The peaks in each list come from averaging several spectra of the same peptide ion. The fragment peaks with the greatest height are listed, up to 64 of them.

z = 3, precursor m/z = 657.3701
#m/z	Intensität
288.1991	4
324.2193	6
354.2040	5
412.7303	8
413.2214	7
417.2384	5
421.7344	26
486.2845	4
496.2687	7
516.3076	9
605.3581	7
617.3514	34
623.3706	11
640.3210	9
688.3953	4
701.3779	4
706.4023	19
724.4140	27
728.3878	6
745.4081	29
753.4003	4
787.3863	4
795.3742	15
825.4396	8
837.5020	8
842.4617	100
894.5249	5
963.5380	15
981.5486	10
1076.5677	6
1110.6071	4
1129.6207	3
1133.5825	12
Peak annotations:
288.20 → y2
324.22 → b3
412.73 → y7-H2O++
413.22 → y7-NH3++
417.24 → y3
421.73 → y7++
516.31 → y4
605.36 → b6-H2O
617.35 → y5
623.37 → b6
706.40 → b7-H2O
724.41 → b7
728.39 → y6-NH3
745.41 → y6
825.44 → y7-NH3
837.50 → b8
842.46 → y7
894.52 → b9
963.54 → b10-H2O
981.55 → b10
1076.57 → y9
1110.61 → b11-H2O
1133.58 → y10
Peptide: PILPTTTIGSFPQTVELR [almost certain]
Mods: none
Elemental formula: C90H148N22O27
Explained intensity: 86%
Bonds covered: 12 of 17
Order not fixed by the main ion series: P1-L3, P4-T6, L17-R18

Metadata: In terms of species, the sample is from Zea mays. Fragmentation by CID.